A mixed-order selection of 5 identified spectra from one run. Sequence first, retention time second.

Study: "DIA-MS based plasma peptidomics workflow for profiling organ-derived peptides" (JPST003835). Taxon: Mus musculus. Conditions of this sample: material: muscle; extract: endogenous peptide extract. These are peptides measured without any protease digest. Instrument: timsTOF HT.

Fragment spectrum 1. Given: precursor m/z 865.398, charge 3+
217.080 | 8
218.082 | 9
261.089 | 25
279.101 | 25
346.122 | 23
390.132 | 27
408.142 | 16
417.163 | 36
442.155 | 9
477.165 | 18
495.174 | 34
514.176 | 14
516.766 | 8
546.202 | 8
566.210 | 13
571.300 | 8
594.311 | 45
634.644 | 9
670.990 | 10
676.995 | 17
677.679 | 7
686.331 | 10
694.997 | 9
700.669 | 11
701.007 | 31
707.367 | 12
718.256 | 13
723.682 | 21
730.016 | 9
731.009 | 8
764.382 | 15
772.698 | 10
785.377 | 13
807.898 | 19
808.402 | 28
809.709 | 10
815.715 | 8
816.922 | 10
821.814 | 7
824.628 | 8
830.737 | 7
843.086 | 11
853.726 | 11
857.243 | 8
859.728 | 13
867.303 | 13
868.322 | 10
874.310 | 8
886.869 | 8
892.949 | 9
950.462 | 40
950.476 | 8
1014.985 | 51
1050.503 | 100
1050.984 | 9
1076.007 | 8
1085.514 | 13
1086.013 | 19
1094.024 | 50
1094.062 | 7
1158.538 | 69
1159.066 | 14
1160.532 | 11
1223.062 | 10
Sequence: RSSEPEVFVRPQDSIGDEASEEM
Match confidence: 0.99
Interpreted peaks: y2 (279.101), y3 (408.142), y4 (495.174), y5 (566.210), y8 (867.303), b7 (785.377), b10++ (594.311), b13++ (764.382), b14++ (807.898), b16++ (892.949), b17++ (950.462), b18++ (1014.985), b19++ (1050.503), b20++ (1094.024), b21++ (1158.538), b22++ (1223.062), y2-H2O (261.089), y3-H2O (390.132), y4-H2O (477.165), b20-NH3++ (1085.514), int SE (217.080), int SEE (346.122), int EASE (417.163), b14++ isotope (808.402), b20-NH3++ isotope (1086.013)
Elution time: 27.2 minutes

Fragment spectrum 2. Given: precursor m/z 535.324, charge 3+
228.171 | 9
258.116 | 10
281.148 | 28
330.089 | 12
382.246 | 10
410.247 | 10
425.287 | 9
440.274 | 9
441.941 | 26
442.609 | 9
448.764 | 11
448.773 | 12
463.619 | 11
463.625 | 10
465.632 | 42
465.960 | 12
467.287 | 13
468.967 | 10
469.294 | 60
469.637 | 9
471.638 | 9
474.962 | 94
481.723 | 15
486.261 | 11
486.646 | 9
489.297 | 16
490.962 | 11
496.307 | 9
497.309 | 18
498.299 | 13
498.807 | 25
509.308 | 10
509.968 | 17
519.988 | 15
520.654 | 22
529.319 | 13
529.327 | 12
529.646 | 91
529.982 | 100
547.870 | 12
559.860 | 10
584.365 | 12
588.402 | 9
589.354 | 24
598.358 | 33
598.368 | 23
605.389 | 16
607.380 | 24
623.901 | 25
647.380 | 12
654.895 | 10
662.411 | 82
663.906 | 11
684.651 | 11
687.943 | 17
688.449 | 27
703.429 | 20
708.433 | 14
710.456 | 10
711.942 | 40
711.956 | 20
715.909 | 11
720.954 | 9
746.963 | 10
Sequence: NDKKKGPKVTVKVY
Match confidence: 0.99
Interpreted peaks: y2 (281.148), y6 (708.433), y8++ (467.287), y10++ (559.860), y11++ (623.901), y12++ (687.943), y13+++ (497.309), b4 (486.261), b8++ (448.773), b9++ (498.299), b11++ (598.358), b12++ (662.411), b13++ (711.942), y7-NH3++ (410.247), b9-H2O++ (489.297), b11-H2O++ (589.354), b13-NH3++ (703.429), parent-H2O+++ (529.319), parent-NH3+++ (529.646), int GPKV (382.246), parent-NH3+++ isotope (529.982), y12++ isotope (688.449)
Elution time: 8.0 minutes

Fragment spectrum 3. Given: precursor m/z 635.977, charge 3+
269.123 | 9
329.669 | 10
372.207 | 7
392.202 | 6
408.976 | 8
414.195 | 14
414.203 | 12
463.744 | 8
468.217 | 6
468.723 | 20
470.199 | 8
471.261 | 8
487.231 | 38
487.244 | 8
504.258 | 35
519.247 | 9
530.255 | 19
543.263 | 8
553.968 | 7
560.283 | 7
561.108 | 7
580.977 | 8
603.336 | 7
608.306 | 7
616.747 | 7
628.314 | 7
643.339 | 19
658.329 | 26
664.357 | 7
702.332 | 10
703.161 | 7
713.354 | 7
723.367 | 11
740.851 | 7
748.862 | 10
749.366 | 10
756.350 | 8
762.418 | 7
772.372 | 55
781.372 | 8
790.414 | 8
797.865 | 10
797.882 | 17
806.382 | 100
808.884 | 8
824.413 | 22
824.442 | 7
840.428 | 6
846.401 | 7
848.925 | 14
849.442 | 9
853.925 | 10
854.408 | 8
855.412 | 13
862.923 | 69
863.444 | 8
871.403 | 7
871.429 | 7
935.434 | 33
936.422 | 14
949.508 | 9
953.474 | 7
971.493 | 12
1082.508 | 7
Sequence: KNFNPGNYFTKGGADLY
Match confidence: 0.99
Interpreted peaks: y7 (723.367), y8 (824.413), y9 (971.493), b4 (504.258), b6 (658.329), b6++ (329.669), b7 (772.372), b8 (935.434), b8++ (468.217), b9 (1082.508), b13++ (713.354), b14++ (748.862), b15++ (806.382), b16++ (862.923), y9-H2O (953.474), b3-H2O (372.207), b4-NH3 (487.231), b15-NH3++ (797.865), b16-H2O++ (853.925), b16-NH3++ (854.408), int NPG (269.123), b14++ isotope (749.366)
Elution time: 28.5 minutes

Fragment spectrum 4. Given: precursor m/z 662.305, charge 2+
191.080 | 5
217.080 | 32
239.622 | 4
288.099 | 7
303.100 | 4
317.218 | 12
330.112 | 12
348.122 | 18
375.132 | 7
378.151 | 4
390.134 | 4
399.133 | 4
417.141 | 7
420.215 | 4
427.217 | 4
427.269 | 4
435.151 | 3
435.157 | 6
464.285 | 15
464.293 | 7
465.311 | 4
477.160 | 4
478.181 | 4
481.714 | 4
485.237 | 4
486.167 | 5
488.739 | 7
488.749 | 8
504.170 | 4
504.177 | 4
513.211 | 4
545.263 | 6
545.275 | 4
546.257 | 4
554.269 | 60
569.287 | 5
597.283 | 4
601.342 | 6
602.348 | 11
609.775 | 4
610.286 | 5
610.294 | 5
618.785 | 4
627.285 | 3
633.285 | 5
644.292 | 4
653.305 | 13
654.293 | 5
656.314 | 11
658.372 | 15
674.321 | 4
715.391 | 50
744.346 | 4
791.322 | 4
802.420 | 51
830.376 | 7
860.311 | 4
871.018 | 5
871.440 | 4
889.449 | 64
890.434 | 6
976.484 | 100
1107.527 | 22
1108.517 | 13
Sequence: SEMSSSGGHFGLK
Match confidence: 0.99
Interpreted peaks: y3 (317.218), y4 (464.285), y5 (601.342), y6 (658.372), y7 (715.391), y8 (802.420), y9 (889.449), y10 (976.484), y10++ (488.749), y11 (1107.527), y11++ (554.269), y12++ (618.785), b2 (217.080), b3 (348.122), b4 (435.157), b9 (860.311), y9-H2O (871.440), y11-H2O++ (545.263), y12-H2O++ (609.775), y12-NH3++ (610.286), b3-H2O (330.112), b4-H2O (417.141), b5-H2O (504.177), parent-H2O++ (653.305)
Elution time: 12.8 minutes

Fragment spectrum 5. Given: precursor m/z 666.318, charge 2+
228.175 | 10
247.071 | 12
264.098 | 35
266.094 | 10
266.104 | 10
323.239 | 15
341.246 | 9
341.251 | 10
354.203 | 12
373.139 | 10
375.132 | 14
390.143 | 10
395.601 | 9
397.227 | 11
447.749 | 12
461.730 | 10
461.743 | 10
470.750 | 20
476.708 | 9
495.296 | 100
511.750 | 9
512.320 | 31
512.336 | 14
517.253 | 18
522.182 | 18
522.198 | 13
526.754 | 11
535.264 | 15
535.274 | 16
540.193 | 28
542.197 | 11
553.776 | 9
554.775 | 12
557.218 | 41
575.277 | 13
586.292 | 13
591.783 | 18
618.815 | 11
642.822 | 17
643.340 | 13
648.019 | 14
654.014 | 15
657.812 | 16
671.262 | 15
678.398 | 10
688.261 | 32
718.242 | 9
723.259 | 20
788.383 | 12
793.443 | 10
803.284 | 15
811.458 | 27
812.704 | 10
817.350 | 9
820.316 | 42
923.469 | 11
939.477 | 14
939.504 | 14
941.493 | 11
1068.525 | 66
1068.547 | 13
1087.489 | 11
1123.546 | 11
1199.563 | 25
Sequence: KVLGNPSNEEMN
Match confidence: 0.99
Interpreted peaks: y2 (264.098), y4 (522.182), y6 (723.259), y7 (820.316), b2 (228.175), b3 (341.251), b5 (512.320), b9 (939.477), b10 (1068.525), b11 (1199.563), y2-NH3 (247.071), y3-H2O (375.132), y7-NH3 (803.284), b3-H2O (323.239), b5-NH3 (495.296), b7-H2O (678.398), b9-NH3++ (461.730), b11-NH3++ (591.783), parent-NH3++ (657.812), int PSNEE (557.218), int PSNEEM (688.261)
Elution time: 10.5 minutes